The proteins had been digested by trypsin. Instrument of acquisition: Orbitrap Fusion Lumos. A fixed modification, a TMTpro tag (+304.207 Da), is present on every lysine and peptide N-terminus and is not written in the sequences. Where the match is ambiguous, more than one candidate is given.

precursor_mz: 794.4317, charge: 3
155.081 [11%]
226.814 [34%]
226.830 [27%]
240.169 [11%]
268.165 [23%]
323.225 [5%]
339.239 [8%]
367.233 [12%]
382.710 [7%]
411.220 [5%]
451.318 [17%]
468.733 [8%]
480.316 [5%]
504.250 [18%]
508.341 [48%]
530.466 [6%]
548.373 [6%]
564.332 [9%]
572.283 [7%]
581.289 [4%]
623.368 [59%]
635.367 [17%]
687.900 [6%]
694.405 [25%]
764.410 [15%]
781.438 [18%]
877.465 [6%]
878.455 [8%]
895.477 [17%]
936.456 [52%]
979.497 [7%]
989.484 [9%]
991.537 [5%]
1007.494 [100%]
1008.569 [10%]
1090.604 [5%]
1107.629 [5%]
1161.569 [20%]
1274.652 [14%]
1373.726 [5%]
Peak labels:
- 451.318: y1 +K
- 508.341: y2 +G
- 623.368: y3 +N[+0.9840]
- 694.405: y4 +A
- 781.438: y5 +S
- 895.477: y6 +N
- 1008.569: y7 +L
- 1107.629: y8 +V
- 687.900: y11++ +PGL
- 564.332: b3 +TGT
- 635.367: b4 +A
- 764.410: b5 +E
- 936.456: b7 +GD
- 1007.494: b8 +A
- 1161.569: b10 +PG
- 1274.652: b11 +L
- 1373.726: b12 +V
- 382.710: y5-NH3++
- 877.465: y6-H2O
- 878.455: y6-NH3
- 991.537: y7-NH3
- 1090.604: y8-NH3
- 979.497: y18-H2O++
- 989.484: b8-H2O
- 155.081: internal-PG
- 268.165: internal-PGL
- 367.233: internal-PGLV
- 480.316: internal-PGLVL
First choice: TGTAEGDAPGLVLNSAN[+0.9840]GK 99%
Chemical formula: C89[13C]14H171N23[15N]4O36; Calculated mass: 2380.2731 Da; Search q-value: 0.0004; Protein: FecR protein domain-containing protein (Bd1118, Q6MNW2); Protein's organism: Bdellovibrio bacteriovorus; Measured neutral mass: 2380.273 Da